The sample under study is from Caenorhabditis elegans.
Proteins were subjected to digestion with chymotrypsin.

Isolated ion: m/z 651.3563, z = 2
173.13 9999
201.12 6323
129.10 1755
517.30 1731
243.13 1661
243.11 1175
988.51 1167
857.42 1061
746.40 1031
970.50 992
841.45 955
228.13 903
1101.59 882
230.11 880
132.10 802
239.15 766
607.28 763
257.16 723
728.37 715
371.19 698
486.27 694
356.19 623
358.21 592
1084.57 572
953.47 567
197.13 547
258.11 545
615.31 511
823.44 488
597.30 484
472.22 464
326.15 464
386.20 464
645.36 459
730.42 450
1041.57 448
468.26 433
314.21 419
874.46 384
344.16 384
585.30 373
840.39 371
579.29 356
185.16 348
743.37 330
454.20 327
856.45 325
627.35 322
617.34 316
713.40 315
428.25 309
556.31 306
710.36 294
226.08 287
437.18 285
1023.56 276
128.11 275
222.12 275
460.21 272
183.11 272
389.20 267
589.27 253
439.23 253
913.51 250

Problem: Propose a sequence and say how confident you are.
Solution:
- TVINQTQKQEL: 0.99

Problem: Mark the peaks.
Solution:
132.10  y1
389.20  y3
517.30  y4
645.36  y5
746.40  y6
874.46  y7
988.51  y8
1101.59  y9
201.12  b2
314.21  b3
428.25  b4
556.31  b5
913.51  b8
1041.57  b9
243.13  y2-H2O
371.19  y3-H2O
627.35  y5-H2O
856.45  y7-H2O
970.50  y8-H2O
1084.57  y9-NH3
183.11  b2-H2O
1023.56  b9-H2O
173.13  a2
228.13  int. IN
230.11  int. QT
243.11  int. NQ
257.16  int. QK
258.11  int. QE
326.15  int. NQT-H2O
344.16  int. NQT
356.19  int. INQ
358.21  int. TQK
386.20  int. KQE
472.22  int. NQTQ
486.27  int. QTQK

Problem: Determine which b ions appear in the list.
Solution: b2, b3, b4, b5, b8 and b9.

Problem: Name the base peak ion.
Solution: Peak m/z 173.13 -> a2: the first 2 residues (TV), charge 1+, minus CO.

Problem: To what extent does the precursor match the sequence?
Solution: A theoretical m/z of 651.3566 puts the error at -0.5 ppm.

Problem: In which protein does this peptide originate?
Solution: Large ribosomal subunit protein uL29 (rpl-35, P34662), residues 59 to 69.